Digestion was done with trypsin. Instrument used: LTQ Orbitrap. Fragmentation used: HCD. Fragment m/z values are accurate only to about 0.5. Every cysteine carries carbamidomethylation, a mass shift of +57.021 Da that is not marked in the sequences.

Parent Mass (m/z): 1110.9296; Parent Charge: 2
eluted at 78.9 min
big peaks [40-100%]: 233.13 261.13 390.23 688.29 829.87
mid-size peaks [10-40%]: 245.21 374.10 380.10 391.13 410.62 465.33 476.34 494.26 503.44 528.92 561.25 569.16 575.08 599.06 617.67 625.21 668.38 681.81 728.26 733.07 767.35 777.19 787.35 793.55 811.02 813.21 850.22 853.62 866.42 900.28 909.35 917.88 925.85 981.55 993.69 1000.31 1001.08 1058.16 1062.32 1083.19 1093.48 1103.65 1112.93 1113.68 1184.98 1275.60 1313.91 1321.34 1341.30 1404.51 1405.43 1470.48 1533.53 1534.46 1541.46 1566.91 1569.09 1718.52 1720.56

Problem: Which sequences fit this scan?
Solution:
  M(ox)IEINAECMNVCDMGM(ox)DR (prob. 0.90)
  M(ox)IEINAECMNVCDM(ox)GMDR (prob. 0.05)

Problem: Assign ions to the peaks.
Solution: 233.13 = a2, 261.13 = b2, 390.23 = b3, 391.13 = b3+i, 494.26 = y4, 625.21 = y5, 688.29 = b6, 767.35 = y12(2+), 900.28 = y7, 1404.51 = y11, 1533.53 = y12, 1534.46 = y12+i, 1718.52 = y14